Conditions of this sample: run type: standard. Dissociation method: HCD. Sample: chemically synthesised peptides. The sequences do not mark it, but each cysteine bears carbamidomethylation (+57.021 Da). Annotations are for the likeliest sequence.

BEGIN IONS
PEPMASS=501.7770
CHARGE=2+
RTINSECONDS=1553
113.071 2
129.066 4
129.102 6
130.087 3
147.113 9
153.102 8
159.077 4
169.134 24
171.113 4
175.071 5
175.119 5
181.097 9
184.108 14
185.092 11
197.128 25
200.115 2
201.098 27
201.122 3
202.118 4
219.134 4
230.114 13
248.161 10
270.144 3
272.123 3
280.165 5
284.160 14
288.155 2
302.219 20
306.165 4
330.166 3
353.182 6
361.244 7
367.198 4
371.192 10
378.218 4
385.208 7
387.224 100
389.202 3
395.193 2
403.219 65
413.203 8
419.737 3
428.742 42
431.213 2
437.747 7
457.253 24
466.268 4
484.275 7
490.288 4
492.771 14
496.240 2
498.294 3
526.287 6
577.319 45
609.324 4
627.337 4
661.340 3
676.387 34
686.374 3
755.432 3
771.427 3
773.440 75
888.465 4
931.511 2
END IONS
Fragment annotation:
147.113 y1+ +K
248.161 y2+ +T
361.244 y3+ +L
490.288 y4+ +E
577.319 y5+ +S
676.387 y6+ +V
773.440 y7+ +P
387.224 y7++
437.747 y8++ +T
931.511 y9+ +G
129.066 b2+ +AG
230.114 b3+ +T
129.102 y1-H2O+
130.087 y1-NH3+
755.432 y7-H2O+
378.218 y7-H2O++
428.742 y8-H2O++
457.253 y9-H2O++
202.118 a3+
492.771 p-H2O++
159.077 int. GT
169.134 int. PV-CO
197.128 int. PV
284.160 int. PVS
330.166 int. SEL
385.208 int. TPVS
413.203 int. PVSE
431.213 int. SELT
526.287 int. PVSEL
627.337 int. PVSELT
Likeliest peptide: AGTPVSELTK
Confidence: very high
Chemical formula: C43H75N11O16
Precursor mass error: +0.1 ppm
Bonds covered: 9 of 9
Residues whose order the peaks leave open: none